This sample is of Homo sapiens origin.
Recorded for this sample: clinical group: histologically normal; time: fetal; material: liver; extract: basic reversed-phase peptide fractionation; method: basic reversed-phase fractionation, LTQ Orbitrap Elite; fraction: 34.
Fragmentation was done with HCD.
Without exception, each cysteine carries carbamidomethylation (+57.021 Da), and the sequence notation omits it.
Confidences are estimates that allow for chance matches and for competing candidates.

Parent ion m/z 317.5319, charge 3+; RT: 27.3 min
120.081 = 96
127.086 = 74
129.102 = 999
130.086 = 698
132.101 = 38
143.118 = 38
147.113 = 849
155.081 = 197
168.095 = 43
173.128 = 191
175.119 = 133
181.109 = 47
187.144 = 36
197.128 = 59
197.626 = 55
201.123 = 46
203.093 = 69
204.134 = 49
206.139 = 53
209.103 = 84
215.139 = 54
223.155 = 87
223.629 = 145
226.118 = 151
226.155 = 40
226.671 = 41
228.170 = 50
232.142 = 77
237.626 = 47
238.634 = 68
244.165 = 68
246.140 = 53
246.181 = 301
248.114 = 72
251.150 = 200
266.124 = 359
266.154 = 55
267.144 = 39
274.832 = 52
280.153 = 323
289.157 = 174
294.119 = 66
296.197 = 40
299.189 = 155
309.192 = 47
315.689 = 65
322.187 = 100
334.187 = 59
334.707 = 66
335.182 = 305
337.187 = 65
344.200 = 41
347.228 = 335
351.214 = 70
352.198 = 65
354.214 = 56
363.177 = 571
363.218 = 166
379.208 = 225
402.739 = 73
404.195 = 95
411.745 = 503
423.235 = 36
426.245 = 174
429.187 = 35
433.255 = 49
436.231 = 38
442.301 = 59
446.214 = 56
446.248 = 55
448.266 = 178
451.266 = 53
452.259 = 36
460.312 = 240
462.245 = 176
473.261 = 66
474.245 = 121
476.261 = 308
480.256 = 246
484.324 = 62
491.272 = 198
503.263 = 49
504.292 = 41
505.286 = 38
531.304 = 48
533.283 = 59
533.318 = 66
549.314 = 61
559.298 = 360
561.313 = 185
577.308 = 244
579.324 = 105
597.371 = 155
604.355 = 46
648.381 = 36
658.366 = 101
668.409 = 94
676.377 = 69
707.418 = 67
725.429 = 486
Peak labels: 129.102 is y1-H2O, 130.086 is y1-NH3, 147.113 is y1, 226.118 is internal PGA, 226.155 is b2, 228.170 is y2-H2O, 237.626 is b5-NH3++, 246.140 is b5++, 246.181 is y2, 266.124 is internal GAH, 274.832 is y8+++, 299.189 is y5++, 322.187 is internal AHL, 334.187 is internal HLT-H2O, 334.707 is y6++, 337.187 is b4-NH3, 344.200 is b7-H2O++, 347.228 is y3, 352.198 is internal HLT, 354.214 is b4, 363.177 is internal PGAH, 363.218 is y7++, 379.208 is internal GAHL, 402.739 is b8++, 411.745 is y8++, 423.235 is internal AHLT, 442.301 is y4-H2O, 451.266 is internal HLTV, 460.312 is y4, 473.261 is b5-H2O, 474.245 is b5-NH3, 476.261 is internal PGAHL, 491.272 is b5, 577.308 is internal PGAHLT, 597.371 is y5, 604.355 is b6, 668.409 is y6, 707.418 is y7-H2O, 725.429 is y7
Potential peptides:
* KPGAHLTVK [99%]
Modified residues: none; Molecular formula: C43H75N13O11; Error: +3.1 ppm; Cleavages seen: 8 of 8; Protein match: Heterogeneous nuclear ribonucleoprotein A3 (HNRNPA3, P51991); Protein positions: 118-126; Species: Homo sapiens; Precursor neutral mass: 949.574 Da; Residues whose order the peaks leave open: none